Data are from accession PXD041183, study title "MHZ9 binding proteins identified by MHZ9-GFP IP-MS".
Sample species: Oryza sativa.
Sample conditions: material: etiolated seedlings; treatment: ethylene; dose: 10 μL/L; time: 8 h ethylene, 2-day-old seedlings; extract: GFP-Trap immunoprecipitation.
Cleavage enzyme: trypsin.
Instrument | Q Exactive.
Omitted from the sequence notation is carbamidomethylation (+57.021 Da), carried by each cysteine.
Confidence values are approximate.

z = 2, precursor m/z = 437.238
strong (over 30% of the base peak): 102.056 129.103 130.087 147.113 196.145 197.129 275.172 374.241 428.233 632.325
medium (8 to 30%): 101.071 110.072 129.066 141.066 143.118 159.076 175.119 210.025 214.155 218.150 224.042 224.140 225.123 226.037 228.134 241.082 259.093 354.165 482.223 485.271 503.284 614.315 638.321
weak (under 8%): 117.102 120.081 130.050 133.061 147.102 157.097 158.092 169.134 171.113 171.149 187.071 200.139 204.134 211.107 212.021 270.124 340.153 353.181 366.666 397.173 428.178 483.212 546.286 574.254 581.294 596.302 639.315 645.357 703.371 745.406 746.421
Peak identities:
101.071,a1+
102.056,immonium E
129.066,internal GA
129.103,y1-H2O+
130.087,y1-NH3+
147.113,y1+
157.097,internal VG
200.139,y2-H2O+
214.155,a2+
218.150,y2+
224.140,b2-H2O+
225.123,b2-NH3+
228.134,internal VGA
241.082,internal EE-H2O
259.093,internal EE
275.172,y3+
353.181,b3-H2O+
354.165,b3-NH3+
374.241,y4+
428.233,precursor-H2O++
482.223,b4-H2O+
483.212,b4-NH3+
485.271,y5-H2O+
503.284,y5+
581.294,b5-H2O+
614.315,y6-H2O+
632.325,y6+
638.321,b6-H2O+
745.406,y7+
Best match: QLEEVGAK (high)
Calculated mass: 872.4603 Da; Explained intensity: 69%; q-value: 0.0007